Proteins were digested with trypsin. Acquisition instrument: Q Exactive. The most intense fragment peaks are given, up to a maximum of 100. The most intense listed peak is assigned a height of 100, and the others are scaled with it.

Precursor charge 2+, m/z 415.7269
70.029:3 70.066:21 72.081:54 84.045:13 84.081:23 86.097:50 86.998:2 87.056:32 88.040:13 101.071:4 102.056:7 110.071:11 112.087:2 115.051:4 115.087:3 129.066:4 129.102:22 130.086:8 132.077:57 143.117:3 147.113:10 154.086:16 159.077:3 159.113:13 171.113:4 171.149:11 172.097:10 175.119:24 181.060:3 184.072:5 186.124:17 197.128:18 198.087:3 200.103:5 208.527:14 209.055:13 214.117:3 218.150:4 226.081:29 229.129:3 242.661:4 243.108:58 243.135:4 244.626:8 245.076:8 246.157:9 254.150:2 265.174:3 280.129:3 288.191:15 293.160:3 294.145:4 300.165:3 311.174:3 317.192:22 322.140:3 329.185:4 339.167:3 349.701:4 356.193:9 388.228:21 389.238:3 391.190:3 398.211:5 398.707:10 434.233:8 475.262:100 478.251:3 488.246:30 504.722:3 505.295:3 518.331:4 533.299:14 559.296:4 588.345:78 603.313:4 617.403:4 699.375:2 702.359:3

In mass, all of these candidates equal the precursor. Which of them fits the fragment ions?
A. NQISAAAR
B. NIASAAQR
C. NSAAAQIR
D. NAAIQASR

Best fit: A
Per candidate, the matched b and y ions number 8 for A, 2 for B, 1 for C and 1 for D.

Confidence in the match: 0.99
Labelled peaks: 84.05 immonium Q-NH3; 86.10 immonium L/I; 87.06 a1; 101.07 immonium Q; 112.09 immonium R-NH3; 159.08 internal SA; 175.12 y1; 214.12 internal AAA; 226.08 b2-NH3; 229.13 y2-NH3; 243.11 b2; 246.16 y2; 300.17 y3-NH3; 317.19 y3; 339.17 b3-NH3; 349.70 y7-H2O++; 356.19 b3; 388.23 y4; 475.26 y5; 588.35 y6; 699.38 y7-NH3